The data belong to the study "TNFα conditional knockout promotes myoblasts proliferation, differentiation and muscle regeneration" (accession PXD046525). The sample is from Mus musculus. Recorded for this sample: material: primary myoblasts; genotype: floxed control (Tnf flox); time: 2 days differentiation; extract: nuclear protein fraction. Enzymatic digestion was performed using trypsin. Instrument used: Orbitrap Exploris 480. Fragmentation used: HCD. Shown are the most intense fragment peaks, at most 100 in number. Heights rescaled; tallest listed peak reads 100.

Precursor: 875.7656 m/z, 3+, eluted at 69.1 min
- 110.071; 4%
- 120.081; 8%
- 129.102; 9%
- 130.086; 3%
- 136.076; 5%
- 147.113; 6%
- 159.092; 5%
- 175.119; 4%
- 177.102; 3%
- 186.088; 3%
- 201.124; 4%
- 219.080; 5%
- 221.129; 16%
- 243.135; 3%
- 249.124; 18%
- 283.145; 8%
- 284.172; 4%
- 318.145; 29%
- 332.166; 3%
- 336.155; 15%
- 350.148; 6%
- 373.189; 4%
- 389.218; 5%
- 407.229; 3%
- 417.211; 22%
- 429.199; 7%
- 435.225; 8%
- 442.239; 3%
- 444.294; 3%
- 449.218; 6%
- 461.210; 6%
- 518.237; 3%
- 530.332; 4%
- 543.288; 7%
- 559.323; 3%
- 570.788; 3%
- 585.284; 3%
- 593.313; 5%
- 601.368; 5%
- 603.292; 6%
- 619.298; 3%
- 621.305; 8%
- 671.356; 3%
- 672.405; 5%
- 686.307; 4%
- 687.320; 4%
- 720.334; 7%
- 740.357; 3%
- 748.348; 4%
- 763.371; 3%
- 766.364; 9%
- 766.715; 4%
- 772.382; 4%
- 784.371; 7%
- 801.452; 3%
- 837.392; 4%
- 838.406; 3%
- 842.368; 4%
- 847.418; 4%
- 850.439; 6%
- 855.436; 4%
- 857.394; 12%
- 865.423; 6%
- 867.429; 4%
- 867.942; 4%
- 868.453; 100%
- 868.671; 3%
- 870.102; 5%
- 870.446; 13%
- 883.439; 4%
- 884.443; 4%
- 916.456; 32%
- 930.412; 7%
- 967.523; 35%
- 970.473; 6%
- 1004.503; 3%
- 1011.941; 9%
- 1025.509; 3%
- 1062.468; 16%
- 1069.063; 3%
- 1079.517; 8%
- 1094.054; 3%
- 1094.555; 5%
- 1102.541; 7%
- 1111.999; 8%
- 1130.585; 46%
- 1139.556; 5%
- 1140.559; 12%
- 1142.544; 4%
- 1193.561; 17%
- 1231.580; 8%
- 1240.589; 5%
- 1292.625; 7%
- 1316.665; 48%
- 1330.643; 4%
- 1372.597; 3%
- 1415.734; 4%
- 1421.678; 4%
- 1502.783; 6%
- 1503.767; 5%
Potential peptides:
1. FYQNNKDFIDSLGLLHEQNMAK | 90%
Modified residues: none | Calculated mass: 2624.2693 Da | Matched intensity: 13% | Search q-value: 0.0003 | Protein: Eukaryotic translation initiation factor 3 subunit M (Eif3m, Q99JX4) | Protein's organism: Mus musculus | Measured neutral mass: 2624.275 Da
Fragment annotation: y1 = 147.113, y6 = 720.334, y7 = 857.394, y7 2+ = 429.199, y8 = 970.473, y10 2+ = 570.788, y19 2+ = 1094.054, y20 3+ = 772.382, b11 = 1372.597, y1-H2O = 129.102, y1-NH3 = 130.086, y2-NH3 = 201.124, y3-NH3 = 332.166, b21-NH3 2+ = 1231.580, a2 = 283.145, parent-NH3 3+ = 870.102, H immonium = 110.071, F immonium = 120.081, Y immonium = 136.076, y19 2+ M+1 = 1094.555